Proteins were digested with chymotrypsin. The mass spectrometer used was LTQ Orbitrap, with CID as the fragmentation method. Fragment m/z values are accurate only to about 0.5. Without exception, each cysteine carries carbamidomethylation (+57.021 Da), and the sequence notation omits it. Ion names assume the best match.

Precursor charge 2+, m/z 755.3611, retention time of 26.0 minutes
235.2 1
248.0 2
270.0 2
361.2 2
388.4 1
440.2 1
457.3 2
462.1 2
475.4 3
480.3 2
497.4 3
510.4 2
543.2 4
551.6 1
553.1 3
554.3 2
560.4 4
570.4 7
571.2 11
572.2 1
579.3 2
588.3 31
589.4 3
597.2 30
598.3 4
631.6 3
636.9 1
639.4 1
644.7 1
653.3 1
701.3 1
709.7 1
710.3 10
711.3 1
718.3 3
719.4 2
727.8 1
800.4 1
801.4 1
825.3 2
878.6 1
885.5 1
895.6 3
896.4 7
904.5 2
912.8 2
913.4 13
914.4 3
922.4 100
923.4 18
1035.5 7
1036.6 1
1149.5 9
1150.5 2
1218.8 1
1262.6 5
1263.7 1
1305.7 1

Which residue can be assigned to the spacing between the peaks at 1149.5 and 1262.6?
That is a gap of 113.1, so it matches leucine or isoleucine (L/I) (residue mass 113.1).

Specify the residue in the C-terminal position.
W, that is, tryptophan.

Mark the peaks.
248.0 b_2
560.4 a_5
571.2 b_5-NH3
572.2 b_5-NH3 13C
579.3 y_5-H2O
588.3 b_5
589.4 b_5 13C
597.2 y_5
598.3 y_5 13C
710.3 y_6
711.3 y_6 13C
825.3 y_7
896.4 b_8-NH3
904.5 y_8-H2O
913.4 b_8
914.4 b_8 13C
922.4 y_8
923.4 y_8 13C
1035.5 y_9
1036.6 y_9 13C
1149.5 y_10
1150.5 y_10 13C
1262.6 y_11
1263.7 y_11 13C

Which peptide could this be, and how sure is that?
SCINLPDIPHASW (high, 99%)